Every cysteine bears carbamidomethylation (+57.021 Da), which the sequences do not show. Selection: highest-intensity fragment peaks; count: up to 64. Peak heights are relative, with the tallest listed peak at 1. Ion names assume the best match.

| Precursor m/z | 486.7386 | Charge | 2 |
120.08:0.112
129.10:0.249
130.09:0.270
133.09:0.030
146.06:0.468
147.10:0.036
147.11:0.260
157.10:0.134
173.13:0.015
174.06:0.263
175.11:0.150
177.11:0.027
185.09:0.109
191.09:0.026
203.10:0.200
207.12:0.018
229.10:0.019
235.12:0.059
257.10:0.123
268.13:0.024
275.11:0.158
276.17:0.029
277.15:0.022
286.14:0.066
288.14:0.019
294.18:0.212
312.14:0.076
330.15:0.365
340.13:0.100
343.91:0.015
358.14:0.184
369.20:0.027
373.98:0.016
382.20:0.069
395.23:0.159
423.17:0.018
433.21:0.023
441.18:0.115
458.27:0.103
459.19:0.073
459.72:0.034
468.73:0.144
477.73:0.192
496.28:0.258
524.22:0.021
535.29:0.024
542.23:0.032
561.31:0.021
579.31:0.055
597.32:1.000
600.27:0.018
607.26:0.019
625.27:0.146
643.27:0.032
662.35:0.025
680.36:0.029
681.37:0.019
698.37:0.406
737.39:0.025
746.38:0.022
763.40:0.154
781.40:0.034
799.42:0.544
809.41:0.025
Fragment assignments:
- 147.11: y(1)+ +K
- 294.18: y(2)+ +F
- 395.23: y(3)+ +T
- 496.28: y(4)+ +T
- 597.32: y(5)+ +T
- 698.37: y(6)+ +T
- 799.42: y(7)+ +T
- 174.06: b(1)+ +(+42.01)-M
- 275.11: b(2)+ +T
- 129.10: y(1)-H2O+
- 130.09: y(1)-NH3+
- 276.17: y(2)-H2O+
- 277.15: y(2)-NH3+
- 579.31: y(5)-H2O+
- 680.36: y(6)-H2O+
- 781.40: y(7)-H2O+
- 257.10: b(2)-H2O+
- 358.14: b(3)-H2O+
- 459.19: b(4)-H2O+
- 146.06: a(1)+
- 477.73: parent-H2O++
- 175.11: TT-CO internal
- 185.09: TT-H2O internal
- 203.10: TT internal
- 120.08: Imm-F
Ranking:
  (+42.01)-MTTTTTFK: high
Calculated monoisotopic mass: 971.4634 Da | Precursor error: -0.8 ppm | Backbone bonds with an ion: 7 of 7 | From protein: Jupiter microtubule associated homolog 1 (JPT1, Q9UK76) | Protein positions: 1-8 | Organism: Homo sapiens

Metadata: The sample material stems from Homo sapiens. Peptides were generated by digestion with trypsin. The peptide ions were fragmented by HCD.